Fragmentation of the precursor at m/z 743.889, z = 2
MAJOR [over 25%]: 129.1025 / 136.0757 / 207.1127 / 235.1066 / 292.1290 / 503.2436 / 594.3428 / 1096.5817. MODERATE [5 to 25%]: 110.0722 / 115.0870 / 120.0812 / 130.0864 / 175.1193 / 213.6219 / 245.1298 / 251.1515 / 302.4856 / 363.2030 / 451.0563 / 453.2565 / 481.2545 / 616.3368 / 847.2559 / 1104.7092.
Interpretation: SFGVPFVHIPSGDK - fairly high
Monoisotopic mass: 1485.7616 Da; Bond coverage: 5 of 13; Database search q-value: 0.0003; Protein: Formyltetrahydrofolate deformylase (purU, A0ACD4B4R7); Neutral mass: 1485.763 Da
Matched peaks:
503.24 → y5
616.34 → y6
1096.58 → y10
235.11 → b2
292.13 → b3
129.10 → y1-H2O
130.09 → y1-NH3
207.11 → a2
245.13 → int. PF
251.15 → int. HI
481.25 → int. PFVH
594.34 → int. PFVHI
110.07 → H immonium
120.08 → F immonium

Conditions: Sample organism: Microbacterium sp. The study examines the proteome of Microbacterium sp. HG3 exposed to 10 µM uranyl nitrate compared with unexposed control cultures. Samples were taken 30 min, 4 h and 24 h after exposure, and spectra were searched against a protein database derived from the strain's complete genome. The sample: strain: HG3. Proteins were proteolysed with trypsin. Instrument used: Q Exactive HF.